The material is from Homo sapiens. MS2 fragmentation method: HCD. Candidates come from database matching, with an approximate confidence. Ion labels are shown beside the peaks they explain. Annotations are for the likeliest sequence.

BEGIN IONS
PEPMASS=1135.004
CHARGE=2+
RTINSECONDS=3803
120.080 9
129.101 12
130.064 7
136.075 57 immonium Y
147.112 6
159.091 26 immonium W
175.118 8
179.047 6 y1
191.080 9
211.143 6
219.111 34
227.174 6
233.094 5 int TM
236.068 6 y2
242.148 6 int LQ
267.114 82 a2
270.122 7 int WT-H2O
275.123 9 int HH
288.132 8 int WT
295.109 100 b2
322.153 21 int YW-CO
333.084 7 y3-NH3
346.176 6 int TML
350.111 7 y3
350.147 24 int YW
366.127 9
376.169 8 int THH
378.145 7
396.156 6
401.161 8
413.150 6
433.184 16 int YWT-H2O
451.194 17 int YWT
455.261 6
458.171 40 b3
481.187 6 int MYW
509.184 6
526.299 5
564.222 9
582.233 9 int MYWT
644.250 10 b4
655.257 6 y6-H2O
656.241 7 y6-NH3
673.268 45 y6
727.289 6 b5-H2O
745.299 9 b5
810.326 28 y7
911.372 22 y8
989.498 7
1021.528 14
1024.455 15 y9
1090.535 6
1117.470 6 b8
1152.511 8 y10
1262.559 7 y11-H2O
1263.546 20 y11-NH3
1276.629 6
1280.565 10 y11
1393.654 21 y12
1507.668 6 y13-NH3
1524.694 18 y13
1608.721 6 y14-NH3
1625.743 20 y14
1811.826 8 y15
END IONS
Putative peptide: YMYWTMLQQLTHHSVNGC[+57.0215] (high, 99%)
Modifications: carbamidomethylation on C18
Formula: C100H145N27O28S3
Explained intensity: 80%
Source protein: Fumarylacetoacetase (FAH, P16930)
Residues: 321-338
Species: Homo sapiens
Measured neutral mass: 2267.993 Da